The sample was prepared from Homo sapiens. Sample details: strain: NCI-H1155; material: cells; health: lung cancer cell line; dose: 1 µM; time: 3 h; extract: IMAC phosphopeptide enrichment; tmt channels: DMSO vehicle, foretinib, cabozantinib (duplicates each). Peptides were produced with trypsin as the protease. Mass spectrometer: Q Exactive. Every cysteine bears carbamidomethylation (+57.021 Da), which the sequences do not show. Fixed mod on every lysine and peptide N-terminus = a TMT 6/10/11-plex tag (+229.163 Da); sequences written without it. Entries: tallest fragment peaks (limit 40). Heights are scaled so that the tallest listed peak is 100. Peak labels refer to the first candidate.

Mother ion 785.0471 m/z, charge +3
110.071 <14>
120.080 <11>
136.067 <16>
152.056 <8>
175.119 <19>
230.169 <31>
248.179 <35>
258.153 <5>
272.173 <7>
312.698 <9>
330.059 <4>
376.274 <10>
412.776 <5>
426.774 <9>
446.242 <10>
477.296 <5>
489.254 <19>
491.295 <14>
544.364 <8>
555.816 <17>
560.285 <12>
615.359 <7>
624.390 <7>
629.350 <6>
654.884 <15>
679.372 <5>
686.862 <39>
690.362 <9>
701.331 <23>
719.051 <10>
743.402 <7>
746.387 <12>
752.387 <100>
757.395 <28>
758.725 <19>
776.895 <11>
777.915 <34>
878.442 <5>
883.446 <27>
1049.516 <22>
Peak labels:
175.119: y1 +R
489.254: y3 +QW
701.331: y5 +PD
426.774: b3²⁺ +KQH
491.295: b4²⁺ +E
555.816: b5²⁺ +E
629.350: b6²⁺ +F
686.862: b7²⁺ +D
743.402: b8²⁺ +L
777.915: b9-H3PO4²⁺
752.387: p-H3PO4³⁺
110.071: imm H
120.080: imm F
230.169: tag ion
Best match: KQHEEFDLS(ph)PDQWR
Confidence: 0.99
Modified residues: phosphorylation on S9 | Molecular formula: C96[13C]8H156N25[15N]2O33P | Mass error: -4.7 ppm | Backbone bonds with an ion: 9 of 13 | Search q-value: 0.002 | Observed mass: 2352.119 Da